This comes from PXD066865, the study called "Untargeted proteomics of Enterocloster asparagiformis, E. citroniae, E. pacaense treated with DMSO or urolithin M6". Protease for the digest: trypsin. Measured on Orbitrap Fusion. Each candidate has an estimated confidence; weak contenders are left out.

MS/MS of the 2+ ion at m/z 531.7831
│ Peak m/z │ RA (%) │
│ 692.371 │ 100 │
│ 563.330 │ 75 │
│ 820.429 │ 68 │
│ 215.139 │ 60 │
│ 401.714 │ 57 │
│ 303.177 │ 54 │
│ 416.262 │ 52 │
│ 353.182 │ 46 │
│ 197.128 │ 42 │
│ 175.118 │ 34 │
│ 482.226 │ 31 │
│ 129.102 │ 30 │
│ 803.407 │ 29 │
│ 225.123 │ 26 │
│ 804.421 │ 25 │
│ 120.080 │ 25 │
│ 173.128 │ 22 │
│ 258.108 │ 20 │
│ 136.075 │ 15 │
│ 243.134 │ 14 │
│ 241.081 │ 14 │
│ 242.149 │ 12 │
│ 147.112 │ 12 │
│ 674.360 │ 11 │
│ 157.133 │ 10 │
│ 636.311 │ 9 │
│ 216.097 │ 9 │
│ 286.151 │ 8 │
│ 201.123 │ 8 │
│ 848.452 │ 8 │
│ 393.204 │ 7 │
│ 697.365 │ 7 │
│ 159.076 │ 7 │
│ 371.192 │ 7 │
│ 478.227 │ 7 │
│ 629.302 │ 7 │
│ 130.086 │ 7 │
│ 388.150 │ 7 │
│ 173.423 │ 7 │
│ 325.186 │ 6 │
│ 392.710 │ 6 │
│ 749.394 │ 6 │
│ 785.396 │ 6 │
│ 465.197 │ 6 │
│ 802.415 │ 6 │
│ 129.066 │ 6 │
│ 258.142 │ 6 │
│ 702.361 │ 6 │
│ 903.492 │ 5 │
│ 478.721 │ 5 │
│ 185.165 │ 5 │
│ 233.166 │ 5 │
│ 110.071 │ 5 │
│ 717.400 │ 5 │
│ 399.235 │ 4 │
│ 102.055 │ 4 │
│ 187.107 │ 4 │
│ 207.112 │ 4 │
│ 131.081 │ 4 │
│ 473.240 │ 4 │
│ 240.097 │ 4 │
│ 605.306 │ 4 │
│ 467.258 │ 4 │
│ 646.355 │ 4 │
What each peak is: a1 at 102.055 | imm F at 120.080 | y1 at 175.118 | a2 at 215.139 | b2-18 at 225.123 | internal QE-18 at 240.097 | internal LQ at 242.149 | b2 at 243.134 | internal QE at 258.108 | y2-17 at 286.151 | y2 at 303.177 | b3-18 at 353.182 | b3 at 371.192 | y3-17 at 399.235 | y6-18^2+ at 401.714 | y3 at 416.262 | y7^2+ at 467.258 | b4-18 at 482.226 | y4 at 563.330 | y5-18 at 674.360 | y5 at 692.371 | y6-18 at 802.415 | y6-17 at 803.407 | y6 at 820.429
Peptide call: ELQEFIQR
Certainty: almost certain
PTMs: none | Molecular formula: C47H75N13O15 | Monoisotopic mass: 1061.5506 Da | Precursor error: +1.0 ppm | Order not fixed by the main ion series: none